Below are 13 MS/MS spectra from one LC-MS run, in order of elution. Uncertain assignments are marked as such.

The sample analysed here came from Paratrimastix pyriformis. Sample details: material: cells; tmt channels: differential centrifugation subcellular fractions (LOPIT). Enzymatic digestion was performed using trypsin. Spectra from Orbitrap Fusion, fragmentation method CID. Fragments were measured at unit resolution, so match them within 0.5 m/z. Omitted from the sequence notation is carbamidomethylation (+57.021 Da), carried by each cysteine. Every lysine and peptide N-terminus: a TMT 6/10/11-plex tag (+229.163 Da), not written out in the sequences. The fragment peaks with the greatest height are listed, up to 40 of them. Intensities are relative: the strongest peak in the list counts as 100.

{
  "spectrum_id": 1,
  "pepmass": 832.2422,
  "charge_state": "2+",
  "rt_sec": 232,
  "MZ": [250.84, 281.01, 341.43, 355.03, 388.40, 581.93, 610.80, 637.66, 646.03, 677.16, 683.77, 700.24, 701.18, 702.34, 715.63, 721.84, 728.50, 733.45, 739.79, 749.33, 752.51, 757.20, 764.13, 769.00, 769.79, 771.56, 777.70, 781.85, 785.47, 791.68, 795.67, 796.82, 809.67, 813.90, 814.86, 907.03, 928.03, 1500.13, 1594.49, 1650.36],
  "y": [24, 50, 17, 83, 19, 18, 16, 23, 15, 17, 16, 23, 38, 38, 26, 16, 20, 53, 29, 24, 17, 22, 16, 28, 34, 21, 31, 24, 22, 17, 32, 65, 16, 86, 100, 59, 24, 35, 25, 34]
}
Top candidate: no peptide assigned

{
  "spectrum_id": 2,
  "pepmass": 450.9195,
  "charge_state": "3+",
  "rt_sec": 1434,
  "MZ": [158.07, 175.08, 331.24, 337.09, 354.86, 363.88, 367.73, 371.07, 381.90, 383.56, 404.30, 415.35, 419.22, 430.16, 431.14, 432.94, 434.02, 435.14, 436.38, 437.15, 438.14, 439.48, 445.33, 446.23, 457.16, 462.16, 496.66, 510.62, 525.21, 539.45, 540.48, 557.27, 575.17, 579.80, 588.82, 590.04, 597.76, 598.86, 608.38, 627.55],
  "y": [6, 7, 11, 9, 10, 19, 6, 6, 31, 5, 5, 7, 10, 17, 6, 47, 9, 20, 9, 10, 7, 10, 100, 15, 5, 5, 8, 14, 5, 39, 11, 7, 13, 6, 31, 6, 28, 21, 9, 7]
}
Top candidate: ARPAHEEGVR (0.70)
Matched peaks: 158.07 is y_1-NH3 | 175.08 is y_1 | 331.24 is y_3 | 354.86 is y_6-H2O++ | 363.88 is y_6++ | 381.90 is b_5++ | 445.33 is p-H2O+++ | 457.16 is b_2 | 510.62 is b_7++ | 539.45 is b_8++ | 588.82 is b_9++ | 608.38 is b_4-NH3

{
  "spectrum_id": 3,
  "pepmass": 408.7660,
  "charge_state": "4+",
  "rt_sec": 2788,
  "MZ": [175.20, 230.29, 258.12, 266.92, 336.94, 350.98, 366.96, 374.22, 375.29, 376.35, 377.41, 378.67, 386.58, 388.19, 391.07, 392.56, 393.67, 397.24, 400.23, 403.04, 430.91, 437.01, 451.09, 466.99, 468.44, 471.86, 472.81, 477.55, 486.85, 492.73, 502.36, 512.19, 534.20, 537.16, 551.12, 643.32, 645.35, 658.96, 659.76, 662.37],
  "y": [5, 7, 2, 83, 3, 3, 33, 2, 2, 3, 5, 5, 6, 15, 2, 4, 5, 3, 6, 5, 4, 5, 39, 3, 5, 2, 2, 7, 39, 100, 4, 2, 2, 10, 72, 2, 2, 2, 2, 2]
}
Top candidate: IKAEAEKR (0.80)
Matched peaks: 175.20 is y_1 | 266.92 is y_2++ | 366.96 is y_4++ | 451.09 is b_4++ | 466.99 is y_6++ | 551.12 is b_6++

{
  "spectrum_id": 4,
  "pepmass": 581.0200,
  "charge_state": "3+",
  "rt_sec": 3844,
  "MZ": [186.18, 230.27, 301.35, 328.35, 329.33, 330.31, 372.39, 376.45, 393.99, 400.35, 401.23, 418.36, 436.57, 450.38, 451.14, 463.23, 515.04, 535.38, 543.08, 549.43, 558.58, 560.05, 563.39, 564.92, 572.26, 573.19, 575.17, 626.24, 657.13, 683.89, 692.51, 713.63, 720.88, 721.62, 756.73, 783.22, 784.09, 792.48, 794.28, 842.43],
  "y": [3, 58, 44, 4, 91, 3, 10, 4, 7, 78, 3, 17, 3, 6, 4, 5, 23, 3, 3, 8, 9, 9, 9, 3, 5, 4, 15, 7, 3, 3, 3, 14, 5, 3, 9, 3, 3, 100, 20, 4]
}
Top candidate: AQKIESYSK (0.95)
Formula: C70[13C]12H136N15[15N]3O22
Backbone bonds with an ion: 8 of 8
Protein's organism: Paratrimastix pyriformis
Matched peaks: 301.35 is b_1 | 376.45 is y_1 | 393.99 is b_3++ | 450.38 is b_4++ | 463.23 is y_2 | 515.04 is b_5++ | 549.43 is b_6-H2O++ | 558.58 is b_6++ | 575.17 is p-H2O+++ | 657.13 is y_7++ | 713.63 is y_4 | 842.43 is y_5

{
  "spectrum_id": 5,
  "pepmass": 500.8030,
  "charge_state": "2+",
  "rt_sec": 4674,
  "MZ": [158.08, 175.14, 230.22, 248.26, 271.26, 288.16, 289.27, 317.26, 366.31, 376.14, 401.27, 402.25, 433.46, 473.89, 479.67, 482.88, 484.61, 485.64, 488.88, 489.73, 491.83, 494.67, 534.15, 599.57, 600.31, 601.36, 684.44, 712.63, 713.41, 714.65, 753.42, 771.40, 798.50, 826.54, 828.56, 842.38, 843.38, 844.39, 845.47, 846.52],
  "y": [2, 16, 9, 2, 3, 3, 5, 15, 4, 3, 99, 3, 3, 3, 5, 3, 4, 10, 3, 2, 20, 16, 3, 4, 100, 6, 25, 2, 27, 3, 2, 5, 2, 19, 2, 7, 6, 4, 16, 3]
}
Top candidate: SPADLIR (0.80)
Matched peaks: 158.08 is y_1-NH3 | 175.14 is y_1 | 271.26 is y_2-NH3 | 288.16 is y_2 | 289.27 is a_1 | 317.26 is b_1 | 401.27 is y_3 | 402.25 is y_3 M+1 | 491.83 is p-H2O++ | 600.31 is b_4 | 601.36 is b_4 M+1 | 684.44 is y_6 | 713.41 is b_5 | 798.50 is a_6 | 826.54 is b_6

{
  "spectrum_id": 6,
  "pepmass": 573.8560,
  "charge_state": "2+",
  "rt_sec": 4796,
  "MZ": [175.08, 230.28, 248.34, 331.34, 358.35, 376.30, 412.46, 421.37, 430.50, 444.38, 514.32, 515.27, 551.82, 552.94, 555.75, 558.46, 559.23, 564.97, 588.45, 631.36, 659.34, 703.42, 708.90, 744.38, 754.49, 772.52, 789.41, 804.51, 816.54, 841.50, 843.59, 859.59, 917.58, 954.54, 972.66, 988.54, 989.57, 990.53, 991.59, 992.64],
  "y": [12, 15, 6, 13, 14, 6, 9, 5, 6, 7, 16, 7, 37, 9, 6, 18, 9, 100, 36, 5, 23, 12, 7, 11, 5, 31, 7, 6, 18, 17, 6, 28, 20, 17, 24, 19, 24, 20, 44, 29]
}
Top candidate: TLNTISIR (0.98)
Formula: C47[13C]4H92N13[15N]O15
Backbone bonds with an ion: 7 of 7
Protein's organism: Paratrimastix pyriformis
Matched peaks: 175.08 is y_1 | 331.34 is b_1 | 358.35 is y_3-NH3 | 444.38 is b_2 | 558.46 is b_3 | 564.97 is p-H2O++ | 631.36 is a_4 | 659.34 is b_4 | 703.42 is y_6 | 754.49 is b_5-H2O | 772.52 is b_5 | 816.54 is y_7 | 841.50 is b_6-H2O | 859.59 is b_6 | 954.54 is b_7-H2O | 972.66 is b_7

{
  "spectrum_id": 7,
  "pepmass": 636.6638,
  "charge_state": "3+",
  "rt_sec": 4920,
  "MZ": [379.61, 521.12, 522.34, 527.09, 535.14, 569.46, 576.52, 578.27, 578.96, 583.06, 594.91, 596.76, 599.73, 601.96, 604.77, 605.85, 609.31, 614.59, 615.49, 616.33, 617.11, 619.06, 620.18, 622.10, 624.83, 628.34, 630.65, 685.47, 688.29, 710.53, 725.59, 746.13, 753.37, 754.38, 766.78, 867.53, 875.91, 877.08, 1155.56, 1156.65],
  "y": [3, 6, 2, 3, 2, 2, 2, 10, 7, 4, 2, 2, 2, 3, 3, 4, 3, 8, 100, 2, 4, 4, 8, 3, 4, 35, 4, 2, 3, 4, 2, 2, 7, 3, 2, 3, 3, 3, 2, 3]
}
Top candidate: GPAQGLPAEHSLWCR (0.30)
Matched peaks: 521.12 is y_3 | 578.27 is y_9++ | 753.37 is b_6 | 754.38 is b_6 M+1 | 867.53 is b_14++ | 1155.56 is y_9

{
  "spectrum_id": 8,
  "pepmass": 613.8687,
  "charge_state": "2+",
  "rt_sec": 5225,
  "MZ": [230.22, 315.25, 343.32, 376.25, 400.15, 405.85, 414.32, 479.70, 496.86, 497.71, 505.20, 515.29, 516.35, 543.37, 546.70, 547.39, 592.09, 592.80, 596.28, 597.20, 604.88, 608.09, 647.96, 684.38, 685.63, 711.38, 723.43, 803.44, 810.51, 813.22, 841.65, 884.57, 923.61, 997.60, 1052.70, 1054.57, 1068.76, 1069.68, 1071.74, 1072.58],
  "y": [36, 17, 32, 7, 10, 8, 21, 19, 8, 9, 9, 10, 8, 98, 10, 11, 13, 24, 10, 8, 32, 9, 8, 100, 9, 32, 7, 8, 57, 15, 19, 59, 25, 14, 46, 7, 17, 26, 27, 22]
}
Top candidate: LAEPAVLER (0.98)
Formula: C52[13C]4H96N13[15N]O16
Backbone bonds with an ion: 7 of 8
Protein's organism: Paratrimastix pyriformis
Matched peaks: 315.25 is a_1 | 343.32 is b_1 | 400.15 is y_3-NH3 | 414.32 is b_2 | 515.29 is a_3 | 543.37 is b_3 | 604.88 is p-H2O++ | 684.38 is y_6 | 711.38 is b_5 | 810.51 is b_6 | 884.57 is y_8 | 923.61 is b_7 | 1052.70 is b_8

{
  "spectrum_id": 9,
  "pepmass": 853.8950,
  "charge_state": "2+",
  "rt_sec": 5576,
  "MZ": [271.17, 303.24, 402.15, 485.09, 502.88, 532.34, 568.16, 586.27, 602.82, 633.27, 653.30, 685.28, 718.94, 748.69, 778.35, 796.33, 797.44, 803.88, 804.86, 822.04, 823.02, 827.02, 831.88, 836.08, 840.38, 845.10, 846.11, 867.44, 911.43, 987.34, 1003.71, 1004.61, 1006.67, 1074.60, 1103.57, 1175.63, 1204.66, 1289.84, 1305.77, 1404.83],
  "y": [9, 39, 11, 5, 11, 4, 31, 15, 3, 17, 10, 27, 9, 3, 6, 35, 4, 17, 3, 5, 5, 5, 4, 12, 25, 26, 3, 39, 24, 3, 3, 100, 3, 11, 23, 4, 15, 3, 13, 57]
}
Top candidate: not identified

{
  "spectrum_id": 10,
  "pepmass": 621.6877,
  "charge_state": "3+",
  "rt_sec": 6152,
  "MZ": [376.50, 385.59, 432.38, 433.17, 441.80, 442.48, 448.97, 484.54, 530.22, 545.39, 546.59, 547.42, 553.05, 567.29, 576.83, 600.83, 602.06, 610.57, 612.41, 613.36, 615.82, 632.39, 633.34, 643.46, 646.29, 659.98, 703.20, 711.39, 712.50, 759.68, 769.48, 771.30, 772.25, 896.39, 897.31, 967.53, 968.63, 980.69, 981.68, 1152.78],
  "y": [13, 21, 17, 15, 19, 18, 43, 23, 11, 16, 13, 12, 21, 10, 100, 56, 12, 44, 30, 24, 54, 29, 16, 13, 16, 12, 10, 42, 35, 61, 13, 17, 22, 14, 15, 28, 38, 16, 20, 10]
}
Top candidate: SVPTPPCPSLRLPGR (0.30)
Matched peaks: 442.48 is y_4 | 576.83 is y_10++ or b_9++ | 615.82 is p-H2O+++ | 711.39 is y_6 or b_5 | 968.63 is b_7 | 1152.78 is y_10 or b_9

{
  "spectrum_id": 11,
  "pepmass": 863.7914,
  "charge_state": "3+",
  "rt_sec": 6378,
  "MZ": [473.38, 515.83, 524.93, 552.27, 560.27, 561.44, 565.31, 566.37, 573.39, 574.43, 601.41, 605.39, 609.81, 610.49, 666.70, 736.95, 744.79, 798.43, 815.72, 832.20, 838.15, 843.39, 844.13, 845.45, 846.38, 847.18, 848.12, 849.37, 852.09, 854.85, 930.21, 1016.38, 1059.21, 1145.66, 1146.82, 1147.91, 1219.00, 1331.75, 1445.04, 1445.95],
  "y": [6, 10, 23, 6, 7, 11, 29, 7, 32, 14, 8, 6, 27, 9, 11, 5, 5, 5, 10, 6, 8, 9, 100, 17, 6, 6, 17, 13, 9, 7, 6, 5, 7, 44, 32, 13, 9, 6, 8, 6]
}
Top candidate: CVTADGNTVALIPGMYHSPK (0.90)
Formula: C108[13C]8H187N27[15N]2O33S2
Backbone bonds with an ion: 4 of 19
Protein's organism: Paratrimastix pyriformis
Matched peaks: 473.38 is y_2 | 524.93 is y_7++ or b_8++ | 573.39 is y_8++ | 609.81 is b_10++ | 666.70 is b_11++ | 815.72 is b_6-H2O | 1059.21 is b_18++ | 1145.66 is y_8 | 1146.82 is y_8 M+1 | 1219.00 is b_10 | 1331.75 is b_11 | 1445.04 is b_12 | 1445.95 is b_12 M+1

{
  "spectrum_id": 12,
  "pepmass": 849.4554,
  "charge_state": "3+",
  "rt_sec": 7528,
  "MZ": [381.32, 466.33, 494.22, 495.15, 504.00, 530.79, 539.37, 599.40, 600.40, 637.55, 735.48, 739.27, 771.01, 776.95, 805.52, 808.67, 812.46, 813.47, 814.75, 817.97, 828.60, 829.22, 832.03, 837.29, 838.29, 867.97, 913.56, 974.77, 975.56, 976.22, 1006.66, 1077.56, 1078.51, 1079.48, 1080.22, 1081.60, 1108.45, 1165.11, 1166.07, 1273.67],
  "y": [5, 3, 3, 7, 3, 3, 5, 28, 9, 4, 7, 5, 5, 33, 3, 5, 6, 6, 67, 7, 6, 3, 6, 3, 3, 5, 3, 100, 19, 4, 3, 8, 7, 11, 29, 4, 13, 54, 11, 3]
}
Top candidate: unknown

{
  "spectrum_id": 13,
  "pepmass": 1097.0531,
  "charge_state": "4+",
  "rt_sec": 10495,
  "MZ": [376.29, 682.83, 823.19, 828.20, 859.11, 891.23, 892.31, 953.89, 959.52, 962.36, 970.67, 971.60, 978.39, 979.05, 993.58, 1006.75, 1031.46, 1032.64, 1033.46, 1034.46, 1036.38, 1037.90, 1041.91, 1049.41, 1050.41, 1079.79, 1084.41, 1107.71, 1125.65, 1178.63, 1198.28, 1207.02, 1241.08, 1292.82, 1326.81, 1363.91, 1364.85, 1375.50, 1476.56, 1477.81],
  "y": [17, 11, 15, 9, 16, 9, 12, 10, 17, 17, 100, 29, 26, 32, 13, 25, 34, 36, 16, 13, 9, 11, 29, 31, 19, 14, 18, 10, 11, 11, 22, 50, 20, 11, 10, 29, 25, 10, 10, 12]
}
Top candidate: no confident match